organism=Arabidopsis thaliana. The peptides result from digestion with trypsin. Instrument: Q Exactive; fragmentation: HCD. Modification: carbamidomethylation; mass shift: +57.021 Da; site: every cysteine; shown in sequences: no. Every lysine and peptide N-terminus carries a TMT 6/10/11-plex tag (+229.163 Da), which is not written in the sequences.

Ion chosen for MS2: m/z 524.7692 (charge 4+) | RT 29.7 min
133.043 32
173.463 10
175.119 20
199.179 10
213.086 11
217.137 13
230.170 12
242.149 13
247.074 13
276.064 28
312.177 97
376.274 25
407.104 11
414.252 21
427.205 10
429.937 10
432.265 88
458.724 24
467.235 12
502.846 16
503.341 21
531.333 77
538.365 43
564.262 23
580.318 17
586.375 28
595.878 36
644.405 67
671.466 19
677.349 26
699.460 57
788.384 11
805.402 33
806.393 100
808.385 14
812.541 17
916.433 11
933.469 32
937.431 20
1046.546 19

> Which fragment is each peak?
y1 at 175.119, y2 at 312.177, y3 at 427.205, y4 at 564.262, y5 at 677.349, y6 at 805.402, y7 at 933.469, y7++ at 467.235, y8 at 1046.546, y9++ at 580.318, b2 at 432.265, b3 at 531.333, b5 at 806.393, b6 at 937.431, y7-NH3 at 916.433, y7-NH3++ at 458.724, b2-H2O at 414.252, b5-H2O at 788.384, a3 at 503.341, int. IQ at 242.149, int. DM at 247.074, int. CD at 276.064, int. CDM at 407.104, imm C(cam) at 133.043, intact tag at 230.170

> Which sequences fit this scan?
TTVCDMIIQQLHDHR (confidence 0.99)